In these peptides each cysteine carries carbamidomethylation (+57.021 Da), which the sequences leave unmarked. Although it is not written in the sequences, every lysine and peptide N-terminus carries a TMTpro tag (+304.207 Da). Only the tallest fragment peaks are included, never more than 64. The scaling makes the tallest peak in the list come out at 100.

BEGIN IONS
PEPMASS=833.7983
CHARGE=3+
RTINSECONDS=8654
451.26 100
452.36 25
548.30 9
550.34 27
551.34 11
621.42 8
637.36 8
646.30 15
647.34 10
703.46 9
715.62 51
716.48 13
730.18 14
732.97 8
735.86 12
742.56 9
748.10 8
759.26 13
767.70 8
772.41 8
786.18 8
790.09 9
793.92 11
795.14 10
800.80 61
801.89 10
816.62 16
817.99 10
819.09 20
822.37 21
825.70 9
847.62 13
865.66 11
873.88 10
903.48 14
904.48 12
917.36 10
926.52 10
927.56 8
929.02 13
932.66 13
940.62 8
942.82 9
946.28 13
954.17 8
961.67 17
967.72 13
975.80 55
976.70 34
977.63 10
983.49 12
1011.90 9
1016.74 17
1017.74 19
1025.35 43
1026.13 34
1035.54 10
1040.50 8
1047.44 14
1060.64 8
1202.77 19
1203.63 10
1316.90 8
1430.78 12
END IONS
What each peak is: y1 +K 451.26; y2 +V 550.34; y3 +A 621.42; y6 +SCD 983.49; y10 2+ 742.56; b3 +ELV 646.30; b6 +TGV 903.48; b8 +LW 1202.77; b10 2+ +NL 715.62; b15 2+ 975.80; b16 2+ +V 1025.35; y1 M+1 452.36; y2 M+1 551.34; b8 M+1 1203.63
Putative peptide: ELVTGVLWNLSSCDAVK - confident
PTMs: only the fixed ones
Precursor mass error: +1.2 ppm
Backbone bonds with an ion: 9 of 16
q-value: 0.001
Observed mass: 2498.373 Da
Residues whose order the peaks leave open: E1-V3, T4-V6, N9-L10, S12-D14

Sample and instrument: Sample origin: Homo sapiens. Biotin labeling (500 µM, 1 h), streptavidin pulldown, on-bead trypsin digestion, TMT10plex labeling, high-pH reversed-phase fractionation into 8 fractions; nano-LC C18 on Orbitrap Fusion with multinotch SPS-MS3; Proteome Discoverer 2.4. Sample details: strain: HEK293A; material: cells; extract: streptavidin pulldown of biotinylated proteins; multiplexed conditions: Galphaq(Q209L)-TurboID, Galphaq(wild type)-TurboID, TurboID-CaaX control. Proteins were cut into peptides with trypsin. The instrument in this experiment was Orbitrap Fusion; ions were fragmented by CID. Fragment m/z values are accurate only to about 0.5.